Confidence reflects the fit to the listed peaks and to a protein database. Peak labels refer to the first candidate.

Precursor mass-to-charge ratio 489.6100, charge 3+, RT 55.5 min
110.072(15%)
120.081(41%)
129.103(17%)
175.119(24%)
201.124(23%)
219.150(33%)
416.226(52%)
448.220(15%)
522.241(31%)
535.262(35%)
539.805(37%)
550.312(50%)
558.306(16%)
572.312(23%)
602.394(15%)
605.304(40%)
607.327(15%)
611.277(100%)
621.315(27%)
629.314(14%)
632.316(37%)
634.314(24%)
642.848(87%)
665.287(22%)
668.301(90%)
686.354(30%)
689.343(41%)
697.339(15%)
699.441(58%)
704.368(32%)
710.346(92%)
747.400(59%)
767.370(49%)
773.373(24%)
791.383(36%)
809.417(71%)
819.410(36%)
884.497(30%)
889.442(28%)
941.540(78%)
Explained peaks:
y6: 602.39
y7 +P: 699.44
y10 +GNA: 941.54
y11++ +H: 539.81
b7: 697.34
y1-H2O: 129.10
a2: 219.15
H immonium: 110.07
F immonium: 120.08
Match: FVAAHGNAPATVALK
Certainty: probable, 90%
Modified residues: none
Mass error: +2.7 ppm
Explained intensity: 20%
From protein: CDK5 regulatory subunit-associated (BN1205_094710, V4ZIH3)
Location: 255-269
Species: Toxoplasma gondii
Observed mass: 1465.808 Da
Residues the ladder does not order: F1-A4, G6-N7, A10-K15

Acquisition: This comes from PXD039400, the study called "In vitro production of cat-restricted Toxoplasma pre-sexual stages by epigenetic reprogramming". Organisms in this study: Homo sapiens and Toxoplasma gondii RH. Conditions of this sample: strain: RH AP2XII-1 mAID / AP2XI-2 mAID; material: infected human foreskin fibroblast cells; genotype: AP2XII-1 and AP2XI-2 conditional double knockdown (auxin-inducible degron); treatment: indole-3-acetic acid (AP2 depletion); time: 48 h; medium: DMEM with 10% fetal bovine serum. Proteolysis: trypsin. These spectra were measured on Q Exactive HF.